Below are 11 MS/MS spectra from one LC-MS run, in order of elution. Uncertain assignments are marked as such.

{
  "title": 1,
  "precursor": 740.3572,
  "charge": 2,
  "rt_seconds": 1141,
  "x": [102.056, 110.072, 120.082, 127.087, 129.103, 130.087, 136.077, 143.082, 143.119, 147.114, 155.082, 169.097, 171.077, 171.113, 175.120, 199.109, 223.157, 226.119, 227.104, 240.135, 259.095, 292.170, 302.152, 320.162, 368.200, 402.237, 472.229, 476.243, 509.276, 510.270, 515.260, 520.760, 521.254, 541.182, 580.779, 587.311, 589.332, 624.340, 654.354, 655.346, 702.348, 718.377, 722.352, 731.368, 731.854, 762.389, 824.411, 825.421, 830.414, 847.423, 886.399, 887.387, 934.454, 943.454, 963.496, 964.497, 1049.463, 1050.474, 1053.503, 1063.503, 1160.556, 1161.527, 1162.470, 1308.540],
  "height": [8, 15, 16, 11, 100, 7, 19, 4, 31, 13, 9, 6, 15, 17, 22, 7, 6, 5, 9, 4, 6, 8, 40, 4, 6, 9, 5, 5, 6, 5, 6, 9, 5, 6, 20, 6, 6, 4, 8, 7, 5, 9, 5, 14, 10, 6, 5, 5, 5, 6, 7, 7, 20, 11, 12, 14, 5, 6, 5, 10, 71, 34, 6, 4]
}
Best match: YK(+27.99)PESEELTAER (confidence 45%) / (+27.99)-YKPESEELTAER (confidence 40%)
Neutral mass: 1478.700 Da
Peak annotations, taking the likeliest candidate:
* 102.06 = imm(E)
* 136.08 = imm(Y)
* 175.12 = y1
* 292.17 = a2
* 302.15 = b2-18
* 320.16 = b2
* 476.24 = y4
* 580.78 = y10^2
* 589.33 = y5
* 718.38 = y6
* 847.42 = y7
* 934.45 = y8
* 1063.50 = y9
* 1160.56 = y10

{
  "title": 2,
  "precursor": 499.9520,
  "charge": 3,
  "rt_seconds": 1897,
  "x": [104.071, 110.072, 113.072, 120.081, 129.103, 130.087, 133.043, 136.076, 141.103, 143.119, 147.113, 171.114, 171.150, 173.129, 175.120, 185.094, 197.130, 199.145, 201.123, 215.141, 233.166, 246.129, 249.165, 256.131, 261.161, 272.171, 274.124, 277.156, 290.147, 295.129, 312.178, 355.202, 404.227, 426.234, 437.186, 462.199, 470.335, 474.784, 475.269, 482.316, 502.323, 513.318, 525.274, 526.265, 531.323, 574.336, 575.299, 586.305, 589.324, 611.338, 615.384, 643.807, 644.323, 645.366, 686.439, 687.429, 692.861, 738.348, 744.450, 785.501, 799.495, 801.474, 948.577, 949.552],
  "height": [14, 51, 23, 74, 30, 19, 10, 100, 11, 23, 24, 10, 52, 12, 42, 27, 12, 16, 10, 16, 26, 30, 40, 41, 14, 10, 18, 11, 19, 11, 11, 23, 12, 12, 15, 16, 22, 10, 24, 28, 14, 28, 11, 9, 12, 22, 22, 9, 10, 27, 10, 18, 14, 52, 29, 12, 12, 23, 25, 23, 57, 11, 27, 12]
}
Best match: LYC(+57.02)IYVAIGQK(+14.02)R (confidence 85%) / something unlisted (confidence 15%)
Calculated monoisotopic mass: 1496.8174 Da | Bond coverage: 8 of 11 | Neutral mass: 1496.834 Da
Peak annotations:
* 133.04 = imm(C(cam))
* 136.08 = imm(Y)
* 175.12 = y1
* 277.16 = b2
* 437.19 = b3
* 474.78 = y8^2
* 531.32 = y9^2
* 611.34 = y10^2
* 615.38 = y5
* 686.44 = y6
* 692.86 = y11^2
* 785.50 = y7
* 948.58 = y8

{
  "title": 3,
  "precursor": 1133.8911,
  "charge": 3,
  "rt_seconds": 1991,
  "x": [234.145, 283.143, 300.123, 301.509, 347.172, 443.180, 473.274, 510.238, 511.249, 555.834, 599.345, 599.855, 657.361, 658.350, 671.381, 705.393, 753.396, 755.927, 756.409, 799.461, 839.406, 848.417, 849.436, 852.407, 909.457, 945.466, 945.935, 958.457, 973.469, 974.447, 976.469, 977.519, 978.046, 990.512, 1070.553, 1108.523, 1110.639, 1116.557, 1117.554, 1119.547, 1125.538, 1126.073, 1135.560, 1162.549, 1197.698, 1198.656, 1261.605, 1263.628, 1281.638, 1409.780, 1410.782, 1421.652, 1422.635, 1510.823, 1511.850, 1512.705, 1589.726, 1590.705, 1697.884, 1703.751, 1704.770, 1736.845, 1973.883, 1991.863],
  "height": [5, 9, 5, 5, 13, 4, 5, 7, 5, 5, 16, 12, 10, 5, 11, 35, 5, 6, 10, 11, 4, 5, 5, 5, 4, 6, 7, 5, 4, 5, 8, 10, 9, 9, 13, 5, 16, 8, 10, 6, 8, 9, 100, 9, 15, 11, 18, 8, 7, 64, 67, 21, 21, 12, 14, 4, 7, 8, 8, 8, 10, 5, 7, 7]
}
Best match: AFQYVETHGEVC(+57.02)PANWTPDSPTIK(+14.02)PSPAASK (confidence 85%) / something unlisted (confidence 15%)
Calculated monoisotopic mass: 3398.6241 Da | Bond coverage: 18 of 30 | Neutral mass: 3398.651 Da
Peak annotations:
* 234.15 = y2
* 283.14 = PAN internal
* 300.12 = PDS internal
* 347.17 = b3
* 473.27 = y5
* 510.24 = b4
* 555.83 = y11^2
* 599.35 = y12^2
* 657.36 = y7
* 705.39 = y14^2
* 755.93 = y15^2
* 799.46 = y8
* 839.41 = b7
* 958.46 = b8-18
* 976.47 = b8
* 1110.64 = y11
* 1119.55 = y21^2
* 1197.70 = y12
* 1261.61 = b11
* 1409.78 = y14
* 1410.78 = y14 M+1
* 1421.65 = b12
* 1510.82 = y15
* 1512.71 = b27^2
* 1589.73 = b14
* 1703.75 = b15
* 1973.88 = b17-17

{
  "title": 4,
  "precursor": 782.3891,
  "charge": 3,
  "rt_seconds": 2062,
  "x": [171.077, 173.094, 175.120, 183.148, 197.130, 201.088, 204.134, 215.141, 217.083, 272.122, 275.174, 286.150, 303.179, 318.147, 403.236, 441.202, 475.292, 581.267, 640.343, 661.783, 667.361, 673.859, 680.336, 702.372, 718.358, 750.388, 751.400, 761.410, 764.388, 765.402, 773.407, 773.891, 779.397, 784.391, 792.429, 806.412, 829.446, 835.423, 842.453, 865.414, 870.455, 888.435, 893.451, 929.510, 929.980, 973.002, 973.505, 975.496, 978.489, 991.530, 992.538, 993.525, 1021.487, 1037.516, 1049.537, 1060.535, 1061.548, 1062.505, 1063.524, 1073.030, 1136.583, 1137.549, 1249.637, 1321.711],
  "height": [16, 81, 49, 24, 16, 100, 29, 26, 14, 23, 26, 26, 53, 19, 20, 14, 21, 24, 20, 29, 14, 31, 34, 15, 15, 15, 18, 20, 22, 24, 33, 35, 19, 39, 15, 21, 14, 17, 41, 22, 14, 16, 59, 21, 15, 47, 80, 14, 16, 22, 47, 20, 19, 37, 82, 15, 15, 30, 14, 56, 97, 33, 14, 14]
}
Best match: AEAESM(+57.02)YQIKYEELQSLAGK (confidence 10%) / AEAESMYQIKYE(+57.02)ELQSLAGK (confidence 10%) / AEAESMYQIKYEE(+57.02)LQSLAGK (confidence 10%) / AEAESMYQIK(+57.02)YEELQSLAGK (confidence 5%) / something unlisted (confidence 65%)
Neutral mass: 2344.145 Da
Peak annotations, taking the likeliest candidate:
* 173.09 = a2
* 201.09 = b2
* 204.13 = y2
* 272.12 = b3
* 275.17 = y3
* 475.29 = y5
* 973.00 = y16^2
* 973.51 = y16^2 M+1
* 1037.52 = y17^2
* 1062.51 = b18-18^2
* 1073.03 = y18^2
* 1137.55 = y19^2

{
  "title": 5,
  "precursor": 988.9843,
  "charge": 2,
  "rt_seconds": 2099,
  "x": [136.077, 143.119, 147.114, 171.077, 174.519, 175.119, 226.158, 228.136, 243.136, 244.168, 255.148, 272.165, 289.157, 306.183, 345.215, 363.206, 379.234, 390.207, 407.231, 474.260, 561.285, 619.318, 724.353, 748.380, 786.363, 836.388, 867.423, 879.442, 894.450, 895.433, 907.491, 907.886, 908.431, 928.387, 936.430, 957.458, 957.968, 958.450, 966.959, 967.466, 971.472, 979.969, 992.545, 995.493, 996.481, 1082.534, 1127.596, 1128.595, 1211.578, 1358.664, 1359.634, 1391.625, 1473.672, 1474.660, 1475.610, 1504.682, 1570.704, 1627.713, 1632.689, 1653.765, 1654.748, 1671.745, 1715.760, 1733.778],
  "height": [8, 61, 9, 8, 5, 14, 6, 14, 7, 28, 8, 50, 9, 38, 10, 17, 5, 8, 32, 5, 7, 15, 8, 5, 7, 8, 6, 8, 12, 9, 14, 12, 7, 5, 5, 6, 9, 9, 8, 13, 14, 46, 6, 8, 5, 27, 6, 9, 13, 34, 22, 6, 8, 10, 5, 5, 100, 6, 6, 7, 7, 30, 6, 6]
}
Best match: YK(+14.02)TPDFESTGLYSAMPR (confidence 90%)
Calculated monoisotopic mass: 1975.9350 Da | Bond coverage: 11 of 16 | Neutral mass: 1975.954 Da
Peak annotations:
* 136.08 = imm(Y)
* 175.12 = y1
* 226.16 = K(+14.02)T-18 internal
* 244.17 = K(+14.02)T internal
* 255.15 = y2-17
* 289.16 = b2-17
* 306.18 = b2
* 379.23 = a3
* 390.21 = b3-17
* 407.23 = b3
* 561.29 = y5
* 619.32 = b5
* 724.35 = y6
* 748.38 = b6-18
* 836.39 = y15^2
* 867.42 = a7
* 894.45 = y8
* 895.43 = b7
* 979.97 = precursor-18^2
* 995.49 = y9
* 1082.53 = y10
* 1211.58 = y11
* 1358.66 = y12
* 1473.67 = y13
* 1570.70 = y14
* 1653.77 = y15-18
* 1654.75 = y15-17
* 1671.75 = y15

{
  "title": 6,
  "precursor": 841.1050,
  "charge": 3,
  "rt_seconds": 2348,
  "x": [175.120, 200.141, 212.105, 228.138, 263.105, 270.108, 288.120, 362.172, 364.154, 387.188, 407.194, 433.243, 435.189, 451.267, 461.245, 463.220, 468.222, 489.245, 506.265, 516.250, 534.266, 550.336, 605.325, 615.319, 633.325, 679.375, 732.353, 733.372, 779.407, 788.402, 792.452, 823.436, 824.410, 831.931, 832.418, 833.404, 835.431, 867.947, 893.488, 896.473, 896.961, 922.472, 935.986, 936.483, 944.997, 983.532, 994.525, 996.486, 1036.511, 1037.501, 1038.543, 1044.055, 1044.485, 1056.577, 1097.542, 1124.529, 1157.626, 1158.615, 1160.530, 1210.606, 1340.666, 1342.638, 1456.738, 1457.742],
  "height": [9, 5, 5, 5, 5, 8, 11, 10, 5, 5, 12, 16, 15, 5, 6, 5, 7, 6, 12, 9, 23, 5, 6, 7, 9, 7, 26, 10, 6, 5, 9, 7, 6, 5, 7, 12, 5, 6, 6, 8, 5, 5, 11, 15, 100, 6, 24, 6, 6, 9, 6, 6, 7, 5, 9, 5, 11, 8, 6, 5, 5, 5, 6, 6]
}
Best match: ATDFVVPGPGK(+14.02)VEITYTPSDGTQK (confidence 30%) / ATDFVVPGPGKVE(+14.02)ITYTPSDGTQK (confidence 10%) / something unlisted (confidence 60%)
Neutral mass: 2520.293 Da
Peak annotations, taking the likeliest candidate:
* 200.14 = GK(+14.02) internal
* 212.11 = GPG internal
* 263.11 = DF internal
* 270.11 = b3-18
* 288.12 = b3
* 362.17 = DFV internal
* 364.15 = TDF internal
* 407.19 = a4
* 433.24 = y4
* 435.19 = b4
* 451.27 = PGPGK(+14.02) internal
* 461.25 = DFVV internal
* 463.22 = TDFV internal
* 506.27 = a5
* 516.25 = b5-18
* 534.27 = b5
* 550.34 = PGPGK(+14.02)V internal
* 615.32 = b6-18
* 633.33 = b6
* 732.35 = y7
* 833.40 = y8
* 835.43 = precursor-17^3
* 867.95 = y16^2
* 896.47 = y17^2
* 935.99 = y18-18^2
* 936.48 = y18-17^2
* 945.00 = y18^2
* 994.53 = y19^2
* 1036.51 = b20-17^2
* 1044.06 = y20^2
* 1210.61 = y11

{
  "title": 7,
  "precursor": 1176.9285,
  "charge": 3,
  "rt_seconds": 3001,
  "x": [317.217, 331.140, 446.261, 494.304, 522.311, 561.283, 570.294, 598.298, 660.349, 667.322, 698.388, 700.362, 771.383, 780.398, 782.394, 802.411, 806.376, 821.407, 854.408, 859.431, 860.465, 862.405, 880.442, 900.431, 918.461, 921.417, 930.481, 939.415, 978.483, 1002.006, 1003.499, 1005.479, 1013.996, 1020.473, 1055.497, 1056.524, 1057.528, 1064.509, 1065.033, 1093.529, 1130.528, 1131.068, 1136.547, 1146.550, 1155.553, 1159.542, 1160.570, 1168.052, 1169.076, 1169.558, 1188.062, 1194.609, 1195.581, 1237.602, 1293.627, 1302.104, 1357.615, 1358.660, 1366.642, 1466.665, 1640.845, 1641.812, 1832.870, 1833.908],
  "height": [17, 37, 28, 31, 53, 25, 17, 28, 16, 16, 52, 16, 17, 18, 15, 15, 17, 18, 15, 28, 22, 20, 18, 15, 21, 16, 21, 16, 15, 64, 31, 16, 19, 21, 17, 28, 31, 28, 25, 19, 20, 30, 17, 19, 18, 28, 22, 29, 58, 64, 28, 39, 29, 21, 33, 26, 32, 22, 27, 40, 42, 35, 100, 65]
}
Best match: (+57.02)-WSGPLSLQEVDEQPQHPLHVTYAGAAVDELGK (confidence 40%) / something unlisted (confidence 60%)
Neutral mass: 3527.764 Da
Peak annotations:
* 317.22 = y3
* 331.14 = b2
* 446.26 = y4
* 561.28 = y5
* 570.29 = a5
* 598.30 = b5
* 660.35 = y6
* 667.32 = b6-18
* 780.40 = b7-18
* 802.41 = y8
* 859.43 = y9
* 880.44 = y17-18^2
* 930.48 = y10
* 1002.01 = y19^2
* 1055.50 = b9
* 1057.53 = y20-17^2
* 1093.53 = y11
* 1136.55 = b10-18
* 1159.54 = b20-17^2
* 1168.05 = b20^2
* 1188.06 = y22^2
* 1194.61 = y12
* 1237.60 = y23^2
* 1293.63 = y24-17^2
* 1302.10 = y24^2
* 1640.85 = y16

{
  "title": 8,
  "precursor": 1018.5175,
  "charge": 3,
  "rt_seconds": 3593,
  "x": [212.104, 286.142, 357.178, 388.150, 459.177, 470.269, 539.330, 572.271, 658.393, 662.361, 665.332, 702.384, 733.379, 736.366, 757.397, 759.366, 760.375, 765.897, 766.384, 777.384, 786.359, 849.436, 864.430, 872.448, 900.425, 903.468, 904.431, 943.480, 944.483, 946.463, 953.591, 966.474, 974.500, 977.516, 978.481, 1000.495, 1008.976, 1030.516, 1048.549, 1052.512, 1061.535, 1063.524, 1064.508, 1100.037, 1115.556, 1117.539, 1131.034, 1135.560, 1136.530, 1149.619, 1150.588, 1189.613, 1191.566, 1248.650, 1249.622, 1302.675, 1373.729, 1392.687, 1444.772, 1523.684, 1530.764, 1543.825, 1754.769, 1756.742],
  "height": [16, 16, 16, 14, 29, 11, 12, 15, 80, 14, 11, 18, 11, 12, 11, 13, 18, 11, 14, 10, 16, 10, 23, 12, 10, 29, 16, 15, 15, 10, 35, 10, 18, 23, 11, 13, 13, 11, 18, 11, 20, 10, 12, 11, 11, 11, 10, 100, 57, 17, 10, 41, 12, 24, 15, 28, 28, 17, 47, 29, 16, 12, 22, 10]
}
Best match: VADALTNAVAHVDDMPNALSALSDLH(+57.02)AHK (confidence 20%) / VADALTNAVAHVDDMPNALSALSDLHAH(+57.02)K (confidence 20%) / something unlisted (confidence 60%)
Neutral mass: 3052.531 Da
Peak annotations, taking the likeliest candidate:
* 286.14 = b3
* 357.18 = b4
* 470.27 = b5
* 662.36 = y5
* 757.40 = y14-17^2
* 760.38 = y6-17
* 765.90 = y14^2
* 864.43 = y7
* 946.46 = y17^2
* 977.52 = y8
* 1048.55 = y9
* 1064.51 = y19^2
* 1100.04 = y20^2
* 1248.65 = y11
* 1302.68 = y12-17
* 1392.69 = b14

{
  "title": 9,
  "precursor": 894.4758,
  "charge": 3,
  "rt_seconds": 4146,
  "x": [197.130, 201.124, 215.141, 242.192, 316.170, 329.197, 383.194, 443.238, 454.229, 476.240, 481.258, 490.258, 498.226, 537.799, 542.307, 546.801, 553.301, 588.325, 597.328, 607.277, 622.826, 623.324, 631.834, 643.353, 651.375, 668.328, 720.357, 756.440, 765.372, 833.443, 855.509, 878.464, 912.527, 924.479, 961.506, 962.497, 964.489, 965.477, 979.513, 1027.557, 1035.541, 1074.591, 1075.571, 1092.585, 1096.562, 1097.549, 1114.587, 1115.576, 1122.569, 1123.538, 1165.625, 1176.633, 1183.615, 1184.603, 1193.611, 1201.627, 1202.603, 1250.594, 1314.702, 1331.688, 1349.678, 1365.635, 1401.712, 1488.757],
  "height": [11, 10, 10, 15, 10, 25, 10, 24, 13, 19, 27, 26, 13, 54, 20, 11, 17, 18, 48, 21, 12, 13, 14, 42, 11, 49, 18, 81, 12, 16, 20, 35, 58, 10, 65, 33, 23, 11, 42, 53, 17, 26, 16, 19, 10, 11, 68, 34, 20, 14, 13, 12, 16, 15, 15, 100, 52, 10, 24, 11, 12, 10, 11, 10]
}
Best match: (+57.02)-IPADVDPLTITSSLSSDGVLTVNGPR (confidence 60%) / IPAD(+57.02)VDPLTITSSLSSDGVLTVNGPR (confidence 10%) / something unlisted (confidence 30%)
Neutral mass: 2680.406 Da
Peak annotations, taking the likeliest candidate:
* 197.13 = LT-18 internal
* 201.12 = SL internal
* 215.14 = LT internal
* 329.20 = y3
* 383.19 = PADV internal
* 443.24 = y4
* 454.23 = b4
* 542.31 = y5
* 553.30 = b5
* 643.35 = y6
* 668.33 = b6
* 756.44 = y7
* 765.37 = b7
* 855.51 = y8
* 878.46 = b8
* 912.53 = y9
* 961.51 = b9-18
* 979.51 = b9
* 1027.56 = y10
* 1074.59 = b10-18
* 1092.59 = b10
* 1097.55 = y11-17
* 1114.59 = y11
* 1183.62 = y12-18
* 1184.60 = y12-17
* 1201.63 = y12
* 1314.70 = y13
* 1488.76 = y15

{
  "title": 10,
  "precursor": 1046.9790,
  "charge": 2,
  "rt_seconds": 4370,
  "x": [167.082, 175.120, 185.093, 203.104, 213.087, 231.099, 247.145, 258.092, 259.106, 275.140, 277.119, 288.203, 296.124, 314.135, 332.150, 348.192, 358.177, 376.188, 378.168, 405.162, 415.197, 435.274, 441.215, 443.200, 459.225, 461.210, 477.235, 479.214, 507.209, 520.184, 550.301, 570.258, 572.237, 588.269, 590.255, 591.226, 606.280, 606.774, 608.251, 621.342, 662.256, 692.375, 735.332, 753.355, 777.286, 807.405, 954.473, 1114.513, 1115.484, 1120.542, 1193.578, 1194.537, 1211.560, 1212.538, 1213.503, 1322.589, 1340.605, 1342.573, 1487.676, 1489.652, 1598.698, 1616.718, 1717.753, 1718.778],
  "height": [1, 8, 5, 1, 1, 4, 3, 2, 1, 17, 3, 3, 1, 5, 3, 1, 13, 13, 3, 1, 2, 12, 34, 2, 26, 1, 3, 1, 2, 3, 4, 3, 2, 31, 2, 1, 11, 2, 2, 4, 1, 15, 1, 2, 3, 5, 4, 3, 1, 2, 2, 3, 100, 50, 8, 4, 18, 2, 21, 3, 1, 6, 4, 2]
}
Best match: (+27.99)-FVTTEFEPC(+57.02)FDAADFIR (confidence 80%) / something unlisted (confidence 20%)
Neutral mass: 2091.943 Da
Peak annotations:
* 175.12 = y1
* 185.09 = TT-18 internal
* 203.10 = TT internal
* 213.09 = TE-18 internal
* 231.10 = TE internal
* 247.15 = a2
* 258.09 = PC(+57.02) internal
* 275.14 = b2
* 277.12 = EF internal
* 288.20 = y2
* 314.14 = TTE-18 internal
* 332.15 = TTE internal
* 348.19 = a3
* 358.18 = b3-18
* 376.19 = b3
* 378.17 = TEF internal
* 405.16 = PC(+57.02)F internal
* 435.27 = y3
* 459.23 = b4-18
* 477.24 = b4
* 479.21 = TTEF internal
* 507.21 = TEFE internal
* 550.30 = y4
* 588.27 = b5-18
* 591.23 = PC(+57.02)FDA internal
* 606.28 = b5
* 621.34 = y5
* 692.38 = y6
* 735.33 = b6-18
* 753.36 = b6
* 807.41 = y7
* 954.47 = y8
* 1114.51 = y9
* 1194.54 = y10-17
* 1211.56 = y10
* 1322.59 = y11-18
* 1340.61 = y11
* 1487.68 = y12
* 1598.70 = y13-18
* 1616.72 = y13
* 1717.75 = y14

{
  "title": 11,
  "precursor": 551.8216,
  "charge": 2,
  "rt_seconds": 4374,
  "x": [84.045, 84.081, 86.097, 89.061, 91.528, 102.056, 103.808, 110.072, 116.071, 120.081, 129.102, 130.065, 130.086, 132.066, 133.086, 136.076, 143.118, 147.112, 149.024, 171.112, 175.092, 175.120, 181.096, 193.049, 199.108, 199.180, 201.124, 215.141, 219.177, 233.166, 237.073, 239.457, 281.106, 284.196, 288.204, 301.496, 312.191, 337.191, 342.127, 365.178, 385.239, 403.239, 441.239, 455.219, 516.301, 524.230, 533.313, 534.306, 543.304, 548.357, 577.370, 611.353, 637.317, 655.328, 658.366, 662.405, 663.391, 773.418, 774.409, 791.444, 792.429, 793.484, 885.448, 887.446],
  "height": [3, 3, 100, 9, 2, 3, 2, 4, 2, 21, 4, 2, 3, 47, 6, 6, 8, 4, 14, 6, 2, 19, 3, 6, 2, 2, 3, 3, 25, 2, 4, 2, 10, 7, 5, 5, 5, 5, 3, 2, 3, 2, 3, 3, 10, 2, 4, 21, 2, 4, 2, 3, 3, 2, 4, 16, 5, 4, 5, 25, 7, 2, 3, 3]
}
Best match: (+27.99)-IGLENFLLR (confidence 85%) / something unlisted (confidence 15%)
Calculated monoisotopic mass: 1101.6182 Da | Bond coverage: 6 of 8 | Neutral mass: 1101.629 Da
Peak annotations:
* 84.05 = imm(E-18)
* 86.10 = imm(L/I)
* 102.06 = imm(E)
* 120.08 = imm(F)
* 171.11 = a2
* 175.12 = y1
* 181.10 = b2-18
* 199.11 = b2
* 284.20 = a3
* 288.20 = y2
* 312.19 = b3
* 441.24 = b4
* 543.30 = precursor-17^2
* 548.36 = y4
* 662.41 = y5
* 774.41 = y6-17
* 791.44 = y6

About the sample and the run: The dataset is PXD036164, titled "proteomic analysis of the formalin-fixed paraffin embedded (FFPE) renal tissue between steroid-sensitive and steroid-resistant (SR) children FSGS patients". Organism(s): Homo sapiens. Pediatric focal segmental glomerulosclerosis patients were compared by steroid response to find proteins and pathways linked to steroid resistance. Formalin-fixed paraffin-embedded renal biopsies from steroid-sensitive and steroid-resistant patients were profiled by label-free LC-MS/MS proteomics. The sample: material: kidney biopsy, formalin-fixed paraffin-embedded; clinical group: focal segmental glomerulosclerosis (children). The digesting enzyme was trypsin. Data were collected with HCD fragmentation on Q Exactive HF.